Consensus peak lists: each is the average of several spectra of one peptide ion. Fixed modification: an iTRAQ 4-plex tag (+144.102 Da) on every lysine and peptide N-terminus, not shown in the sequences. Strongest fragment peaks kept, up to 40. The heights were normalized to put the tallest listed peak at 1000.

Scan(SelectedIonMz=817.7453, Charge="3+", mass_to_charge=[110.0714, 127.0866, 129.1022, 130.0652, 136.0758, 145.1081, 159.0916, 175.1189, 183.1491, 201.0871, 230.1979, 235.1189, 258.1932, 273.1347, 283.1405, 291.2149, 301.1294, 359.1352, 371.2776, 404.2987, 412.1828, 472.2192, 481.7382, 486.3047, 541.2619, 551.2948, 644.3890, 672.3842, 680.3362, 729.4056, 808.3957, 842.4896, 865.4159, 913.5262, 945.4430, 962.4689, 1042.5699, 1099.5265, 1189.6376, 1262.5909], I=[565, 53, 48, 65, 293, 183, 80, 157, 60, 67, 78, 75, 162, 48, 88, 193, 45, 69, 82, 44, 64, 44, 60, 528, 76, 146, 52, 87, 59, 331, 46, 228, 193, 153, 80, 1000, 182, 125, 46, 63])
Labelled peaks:
| m/z | ion |
|---|---|
| 175.1189 | y1+ |
| 551.2948 | y4+ |
| 680.3362 | y5+ |
| 808.3957 | y6+ |
| 865.4159 | y7+ |
| 962.4689 | y8+ |
| 481.7382 | y8++ |
| 1099.5265 | y9+ |
| 1262.5909 | y10+ |
| 258.1932 | b1+ |
| 371.2776 | b2+ |
| 486.3047 | b3+ |
| 672.3842 | b4+ |
| 729.4056 | b5+ |
| 842.4896 | b6+ |
| 913.5262 | b7+ |
| 1042.5699 | b8+ |
| 1189.6376 | b9+ |
| 945.4430 | y8-NH3+ |
| 541.2619 | y9-H2O++ |
| 230.1979 | a1+ |
| 644.3890 | a4+ |
| 201.0871 | int. AE |
| 235.1189 | int. HP |
| 273.1347 | int. YH-CO |
| 283.1405 | int. PGQ |
| 301.1294 | int. YH |
| 359.1352 | int. DWG |
| 412.1828 | int. PGQE |
| 472.2192 | int. IDWG |
| 110.0714 | H immonium |
| 136.0758 | Y immonium |
| 159.0916 | W immonium |
| 145.1081 | intact tag |
Suggested sequence: LIDWGLAEFYHPGQEYNVR
Confidence in the match: 0.99
Alternative assignments: none
Modified residues: only the fixed ones

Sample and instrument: Sample from Plasmodium falciparum. Ion dissociation was performed by HCD.